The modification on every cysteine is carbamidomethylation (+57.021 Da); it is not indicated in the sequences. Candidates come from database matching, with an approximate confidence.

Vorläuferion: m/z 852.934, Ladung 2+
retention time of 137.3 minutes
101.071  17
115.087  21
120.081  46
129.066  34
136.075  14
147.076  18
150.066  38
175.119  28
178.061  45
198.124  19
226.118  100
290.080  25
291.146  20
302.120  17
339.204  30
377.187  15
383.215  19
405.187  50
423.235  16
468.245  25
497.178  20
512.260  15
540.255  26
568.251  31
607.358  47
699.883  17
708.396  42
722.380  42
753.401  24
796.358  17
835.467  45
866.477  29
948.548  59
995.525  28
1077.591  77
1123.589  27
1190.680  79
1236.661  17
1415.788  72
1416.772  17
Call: ECPQLELLDLAFTR, probability 99%
Elemental formula: C75H121N19O24S
Calculated monoisotopic mass: 1703.8553 Da
Matched intensity: 61%
Cleavages seen: 9 of 13
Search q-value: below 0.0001
Protein match: CD180 antigen (Cd180, Q62192)
Position in protein: 418-431
Protein's organism: Mus musculus
Observed mass: 1703.853 Da
Peak labels: 101.071 (immonium Q), 120.081 (immonium F), 175.119 (y1), 198.124 (PQ-CO internal), 226.118 (PQ internal), 290.080 (b2), 339.204 (PQL internal), 423.235 (y3), 468.245 (PQLE internal), 497.178 (b4-H2O), 607.358 (y5), 699.883 (y12-NH3++), 708.396 (y12++), 722.380 (y6), 835.467 (y7), 948.548 (y8), 1077.591 (y9), 1190.680 (y10), 1415.788 (y12)

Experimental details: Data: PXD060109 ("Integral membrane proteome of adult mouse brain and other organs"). Organism of origin: Mus musculus. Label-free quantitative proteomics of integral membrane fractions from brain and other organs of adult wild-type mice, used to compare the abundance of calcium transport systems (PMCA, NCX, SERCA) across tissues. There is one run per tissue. Experimental condition: genotype: wild type; material: spleen; extract: integral membrane fraction (carbonate-extracted); time: adult. The proteins had been digested by trypsin.